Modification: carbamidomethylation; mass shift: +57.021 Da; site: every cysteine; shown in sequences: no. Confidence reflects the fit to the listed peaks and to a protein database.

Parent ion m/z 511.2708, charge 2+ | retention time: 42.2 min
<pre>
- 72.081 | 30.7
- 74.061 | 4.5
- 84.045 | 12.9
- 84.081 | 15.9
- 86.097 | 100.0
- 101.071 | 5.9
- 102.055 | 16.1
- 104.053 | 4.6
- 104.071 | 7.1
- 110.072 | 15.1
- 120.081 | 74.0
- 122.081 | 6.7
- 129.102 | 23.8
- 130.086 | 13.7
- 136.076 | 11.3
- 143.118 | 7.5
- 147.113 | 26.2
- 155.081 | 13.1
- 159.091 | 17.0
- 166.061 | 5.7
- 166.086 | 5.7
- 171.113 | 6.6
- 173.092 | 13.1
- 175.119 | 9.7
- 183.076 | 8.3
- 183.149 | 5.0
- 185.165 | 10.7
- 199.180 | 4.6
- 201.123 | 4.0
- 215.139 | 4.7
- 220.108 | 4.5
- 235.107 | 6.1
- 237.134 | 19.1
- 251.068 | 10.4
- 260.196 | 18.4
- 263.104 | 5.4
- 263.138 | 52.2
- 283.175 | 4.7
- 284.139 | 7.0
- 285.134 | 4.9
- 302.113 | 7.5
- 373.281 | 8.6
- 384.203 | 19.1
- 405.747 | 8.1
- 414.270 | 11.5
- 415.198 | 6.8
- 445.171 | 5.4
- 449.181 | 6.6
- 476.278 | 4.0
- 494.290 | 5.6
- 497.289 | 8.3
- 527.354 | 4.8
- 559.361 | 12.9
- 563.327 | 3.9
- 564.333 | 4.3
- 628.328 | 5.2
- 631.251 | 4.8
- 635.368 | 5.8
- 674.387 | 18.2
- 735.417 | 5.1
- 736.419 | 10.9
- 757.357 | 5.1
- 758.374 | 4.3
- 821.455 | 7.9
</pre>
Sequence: EAFDWLLK (0.99)
Modified residues: none
Chemical formula: C50H72N10O13
Monoisotopic mass: 1020.5280 Da
Intensity explained: 54%
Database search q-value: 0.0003
Measured neutral mass: 1020.527 Da
Order not fixed by the main ion series: E1-A2
What each peak is: 84.045 imm(E-H2O); 84.081 imm(K-NH3); 86.097 imm(L/I); 102.055 a1; 120.081 imm(F); 129.102 y1-H2O; 130.086 y1-NH3; 147.113 y1; 159.091 imm(W); 173.092 a2; 183.076 b2-H2O; 235.107 int(FD-CO); 260.196 y2; 263.104 int(FD); 302.113 int(DW); 373.281 y3; 415.198 int(DWL); 445.171 b4-H2O; 449.181 int(FDW); 559.361 y4; 631.251 b5-H2O; 674.387 y5; 821.455 y6

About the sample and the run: Origin (species): Pocillopora acuta. Sample conditions: material: whole larvae (pool of 10); time: stage 4 settler. enzyme=trypsin. Fragmentation: HCD; instrument: Q Exactive HF.